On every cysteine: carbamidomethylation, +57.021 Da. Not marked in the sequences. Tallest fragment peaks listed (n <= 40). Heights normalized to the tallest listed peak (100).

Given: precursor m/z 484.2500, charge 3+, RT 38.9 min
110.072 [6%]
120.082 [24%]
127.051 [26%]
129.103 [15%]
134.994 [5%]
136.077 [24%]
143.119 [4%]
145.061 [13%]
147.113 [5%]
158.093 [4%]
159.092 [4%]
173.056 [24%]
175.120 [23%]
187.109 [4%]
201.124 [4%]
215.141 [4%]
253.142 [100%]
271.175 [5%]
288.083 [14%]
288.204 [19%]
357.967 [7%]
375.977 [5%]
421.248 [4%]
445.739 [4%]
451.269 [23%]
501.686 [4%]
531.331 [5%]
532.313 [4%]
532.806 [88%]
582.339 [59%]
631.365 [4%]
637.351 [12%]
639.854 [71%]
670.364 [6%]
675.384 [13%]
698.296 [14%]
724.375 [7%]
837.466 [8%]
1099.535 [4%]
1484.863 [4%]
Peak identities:
* 175.120 = y1 +R
* 288.204 = y2 +L
* 451.269 = y3 +Y
* 637.351 = y4 +W
* 724.375 = y5 +S
* 837.466 = y6 +I
* 532.806 = y8++ +AR
* 582.339 = y9++ +V
* 639.854 = y10++ +D
* 173.056 = b2 +GD
* 288.083 = b3 +D
* 158.093 = y1-NH3
* 271.175 = y2-NH3
* 145.061 = a2
* 201.124 = IS internal
* 136.077 = Imm-Y
* 159.092 = Imm-W
Match: GDDVARISWYLR - fairly high, 90%
Modified residues: none
Elemental formula: C65H99N19O19
Share of listed intensity explained: 60%
Cleavages seen: 9 of 11
Neutral mass: 1449.728 Da

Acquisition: Source species: Homo sapiens. Digested with trypsin. Precursors were fragmented using HCD.